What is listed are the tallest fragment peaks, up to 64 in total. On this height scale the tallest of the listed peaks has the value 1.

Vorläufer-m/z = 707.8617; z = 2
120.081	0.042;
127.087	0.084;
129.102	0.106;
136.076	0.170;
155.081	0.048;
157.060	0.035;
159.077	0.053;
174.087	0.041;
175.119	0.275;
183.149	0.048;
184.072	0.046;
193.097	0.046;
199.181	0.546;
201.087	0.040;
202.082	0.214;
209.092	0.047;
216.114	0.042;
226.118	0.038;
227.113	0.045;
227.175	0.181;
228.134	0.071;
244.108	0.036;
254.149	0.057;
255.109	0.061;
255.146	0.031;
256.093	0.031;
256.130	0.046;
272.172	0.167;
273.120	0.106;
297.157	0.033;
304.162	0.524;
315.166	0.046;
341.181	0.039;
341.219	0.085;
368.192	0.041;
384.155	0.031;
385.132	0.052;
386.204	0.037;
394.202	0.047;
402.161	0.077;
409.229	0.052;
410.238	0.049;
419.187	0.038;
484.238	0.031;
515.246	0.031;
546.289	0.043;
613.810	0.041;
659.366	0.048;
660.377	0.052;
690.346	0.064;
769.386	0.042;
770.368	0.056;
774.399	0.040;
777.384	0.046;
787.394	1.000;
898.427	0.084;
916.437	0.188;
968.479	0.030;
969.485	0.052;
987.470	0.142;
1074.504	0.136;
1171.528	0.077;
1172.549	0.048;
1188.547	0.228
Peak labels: 175.119 -> y(1), 304.162 -> y(2), 419.187 -> y(3), 690.346 -> y(6), 787.394 -> y(7), 394.202 -> y(7)++, 916.437 -> y(8), 987.470 -> y(9), 1074.504 -> y(10), 1188.547 -> y(11), 227.175 -> b(2), 341.219 -> b(3), 402.161 -> y(3)-NH3, 515.246 -> y(4)-NH3, 769.386 -> y(7)-H2O, 770.368 -> y(7)-NH3, 898.427 -> y(8)-H2O, 1171.528 -> y(11)-NH3, 410.238 -> b(4)-H2O, 199.181 -> a(2), 127.087 -> internal PG-CO, 155.081 -> internal PG, 159.077 -> internal SA, 174.087 -> internal NS-CO, 184.072 -> internal NS-H2O, 201.087 -> internal AE, 202.082 -> internal NS, 228.134 -> internal IN, 255.109 -> internal NSA-H2O, 256.130 -> internal PGT, 273.120 -> internal NSA, 297.157 -> internal INS-H2O, 315.166 -> internal INS, 386.204 -> internal INSA, 484.238 -> internal PGTID
Proposed peptide: LINSAEPGTIDER, probability 99%
Formula: C59H99N17O23
Theoretical neutral mass: 1413.7100 Da
Precursor mass error: -0.8 ppm
Share of listed intensity explained: 76%
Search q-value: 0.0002
Protein: L-plastin (PTSG_00515, F2TWP3)
Neutral mass: 1413.709 Da

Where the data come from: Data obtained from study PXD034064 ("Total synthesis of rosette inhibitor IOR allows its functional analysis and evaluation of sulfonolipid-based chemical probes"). Digest: trypsin.